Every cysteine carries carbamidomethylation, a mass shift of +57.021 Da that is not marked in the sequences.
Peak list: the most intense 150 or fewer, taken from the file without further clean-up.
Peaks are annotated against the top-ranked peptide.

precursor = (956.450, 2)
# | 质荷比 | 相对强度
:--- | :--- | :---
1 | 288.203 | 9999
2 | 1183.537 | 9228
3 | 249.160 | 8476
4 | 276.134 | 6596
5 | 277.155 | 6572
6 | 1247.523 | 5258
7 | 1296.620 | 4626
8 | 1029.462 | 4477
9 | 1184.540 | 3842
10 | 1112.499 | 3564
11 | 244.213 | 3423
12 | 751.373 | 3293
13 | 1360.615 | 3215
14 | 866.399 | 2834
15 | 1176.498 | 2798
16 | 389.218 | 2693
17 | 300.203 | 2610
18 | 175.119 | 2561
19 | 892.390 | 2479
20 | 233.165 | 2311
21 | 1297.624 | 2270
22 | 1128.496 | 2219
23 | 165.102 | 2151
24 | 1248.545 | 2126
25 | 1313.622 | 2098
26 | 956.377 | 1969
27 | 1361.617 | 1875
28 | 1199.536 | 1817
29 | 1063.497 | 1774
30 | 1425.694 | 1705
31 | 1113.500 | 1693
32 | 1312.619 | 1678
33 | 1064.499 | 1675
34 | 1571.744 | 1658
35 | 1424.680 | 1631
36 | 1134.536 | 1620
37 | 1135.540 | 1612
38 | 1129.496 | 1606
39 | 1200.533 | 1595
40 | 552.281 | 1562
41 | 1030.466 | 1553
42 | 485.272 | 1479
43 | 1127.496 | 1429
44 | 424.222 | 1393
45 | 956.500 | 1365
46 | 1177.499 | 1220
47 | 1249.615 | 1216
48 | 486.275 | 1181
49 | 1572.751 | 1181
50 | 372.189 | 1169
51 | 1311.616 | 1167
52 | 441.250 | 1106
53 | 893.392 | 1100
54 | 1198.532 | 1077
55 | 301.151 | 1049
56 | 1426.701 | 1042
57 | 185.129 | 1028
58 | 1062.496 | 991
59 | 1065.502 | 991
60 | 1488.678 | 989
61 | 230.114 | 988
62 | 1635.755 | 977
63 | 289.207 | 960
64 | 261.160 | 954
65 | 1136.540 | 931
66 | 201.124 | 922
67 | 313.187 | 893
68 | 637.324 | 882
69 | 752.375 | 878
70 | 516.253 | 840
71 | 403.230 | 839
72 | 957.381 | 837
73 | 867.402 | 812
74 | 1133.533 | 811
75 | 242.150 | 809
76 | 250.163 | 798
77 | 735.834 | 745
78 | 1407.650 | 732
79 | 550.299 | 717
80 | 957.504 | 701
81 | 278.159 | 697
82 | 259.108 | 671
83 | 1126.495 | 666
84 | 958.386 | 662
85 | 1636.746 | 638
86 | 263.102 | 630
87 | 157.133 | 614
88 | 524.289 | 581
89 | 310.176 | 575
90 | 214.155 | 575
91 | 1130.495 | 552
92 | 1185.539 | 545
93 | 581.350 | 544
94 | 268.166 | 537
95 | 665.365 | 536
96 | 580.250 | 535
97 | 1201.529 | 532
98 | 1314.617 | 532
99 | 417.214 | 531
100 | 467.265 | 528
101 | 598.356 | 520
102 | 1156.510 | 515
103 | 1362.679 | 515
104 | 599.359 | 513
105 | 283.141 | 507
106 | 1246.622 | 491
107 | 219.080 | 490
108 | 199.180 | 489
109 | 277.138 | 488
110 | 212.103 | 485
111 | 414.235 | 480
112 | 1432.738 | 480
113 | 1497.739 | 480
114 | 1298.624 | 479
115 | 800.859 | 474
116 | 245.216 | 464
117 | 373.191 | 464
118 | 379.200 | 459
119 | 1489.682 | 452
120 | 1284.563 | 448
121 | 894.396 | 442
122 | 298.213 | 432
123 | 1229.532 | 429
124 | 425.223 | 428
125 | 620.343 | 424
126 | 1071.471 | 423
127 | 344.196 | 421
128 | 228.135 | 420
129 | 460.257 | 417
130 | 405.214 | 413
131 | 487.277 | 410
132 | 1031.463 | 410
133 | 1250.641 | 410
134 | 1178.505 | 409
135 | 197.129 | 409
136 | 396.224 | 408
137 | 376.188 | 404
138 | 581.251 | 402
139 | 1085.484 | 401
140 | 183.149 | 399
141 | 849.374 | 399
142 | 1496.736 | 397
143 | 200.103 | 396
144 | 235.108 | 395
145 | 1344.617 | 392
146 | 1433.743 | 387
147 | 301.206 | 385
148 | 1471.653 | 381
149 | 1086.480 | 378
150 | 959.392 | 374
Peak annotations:
| m/z | ion |
|---|---|
| 175.119 | y1 +R |
| 288.203 | y2 +I |
| 403.230 | y3 +D |
| 550.299 | y4 +F |
| 637.324 | y5 +S |
| 751.373 | y6 +N |
| 866.399 | y7 +D |
| 1029.462 | y8 +Y |
| 1176.498 | y9 +M[Oxidation] |
| 1360.615 | y11 +LA |
| 1488.678 | y12 +Q |
| 1635.755 | y13 +F |
| 277.155 | b2 +YI |
| 424.222 | b3 +F |
| 552.281 | b4 +Q |
| 665.365 | b5 +L |
| 849.374 | y7-NH3 |
| 1112.499 | y9-CH4SO |
| 1183.537 | y10-CH4SO |
| 1229.532 | y10-H2O |
| 1296.620 | y11-CH4SO |
| 1424.680 | y12-CH4SO |
| 1471.653 | y12-NH3 |
| 735.834 | y12-H2O++ |
| 1571.744 | y13-CH4SO |
| 249.160 | a2 |
| 396.224 | a3 |
| 524.289 | a4 |
| 313.187 | int(QLA) |
| 376.188 | int(FDI) |
| 389.218 | int(IFQ) |
| 460.257 | int(FQLA) |
| 250.163 | a2 13C |
| 278.159 | b2 13C |
| 289.207 | y2 13C |
| 425.223 | b3 13C |
| 752.375 | y6 13C |
| 867.402 | y7 13C |
| 1030.466 | y8 13C |
| 1031.463 | y8 13C2 |
| 1113.500 | y9-CH4SO 13C |
| 1177.499 | y9 13C |
| 1178.505 | y9 13C2 |
| 1184.540 | y10-CH4SO 13C |
| 1185.539 | y10-CH4SO 13C2 |
| 1297.624 | y11-CH4SO 13C |
| 1298.624 | y11-CH4SO 13C2 |
| 1361.617 | y11 13C |
| 1425.694 | y12-CH4SO 13C |
| 1426.701 | y12-CH4SO 13C2 |
| 1489.682 | y12 13C |
| 1572.751 | y13-CH4SO 13C |
| 1636.746 | y13 13C |
Peptide matches: {"YIFQLAM[Oxidation]YDNSFDIR": 0.99}
Formula: C88H126N20O26S
Explained intensity: 52%
From protein: Adapter-related protein complex 3 (AP-3) subunit, putative (EHI_083430, B1N424)
Residues: 536-550
Taxon: Entamoeba histolytica
Stretches of unproven order: Y1-I2

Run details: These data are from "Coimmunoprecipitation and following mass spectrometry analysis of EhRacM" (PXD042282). The sample comes from Entamoeba histolytica HM-1:IMSS. Sample details: strain: HM-1:IMSS; material: trophozoites; genotype: empty vector (pEhEx-HA mock); treatment: DSP crosslinking; medium: BIS medium; extract: anti-HA co-immunoprecipitation eluate. Protein digestion was performed with trypsin. Run on Orbitrap Fusion Lumos.